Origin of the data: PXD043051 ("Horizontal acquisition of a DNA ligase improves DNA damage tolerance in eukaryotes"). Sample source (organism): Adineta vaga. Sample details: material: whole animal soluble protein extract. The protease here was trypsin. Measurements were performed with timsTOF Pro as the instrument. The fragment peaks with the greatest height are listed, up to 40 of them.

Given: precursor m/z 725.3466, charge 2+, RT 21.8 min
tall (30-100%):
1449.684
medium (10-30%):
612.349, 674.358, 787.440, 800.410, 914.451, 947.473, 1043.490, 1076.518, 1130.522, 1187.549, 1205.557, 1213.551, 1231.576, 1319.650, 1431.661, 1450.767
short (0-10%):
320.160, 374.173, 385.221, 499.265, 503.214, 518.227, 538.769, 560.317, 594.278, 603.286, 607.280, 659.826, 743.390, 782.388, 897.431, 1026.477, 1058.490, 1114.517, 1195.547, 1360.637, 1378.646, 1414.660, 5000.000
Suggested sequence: MLEEC[Carbamidomethyl]LNKQER
How sure: secure
Also possible: none found
Mods: carbamidomethylation on C5; Calculated monoisotopic mass: 1448.6752 Da; Mass error: +2.4 ppm; Explained intensity: 46%; Backbone bonds with an ion: 7 of 10; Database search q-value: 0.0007; Observed mass: 1448.679 Da; Order not fixed by the main ion series: K8-R11
Identified fragments:
  1449.684 p
  1205.557 y9
  947.473 y7
  1076.518 y8
  1187.549 y9-H2O
  674.358 y5
  787.440 y6
  594.278 y9-H2O++
  603.286 y9++
  374.173 b3
  659.826 y10++
  538.769 y8++
  1058.490 y8-H2O
  385.221 y6-H2O++
  503.214 b4
  560.317 y4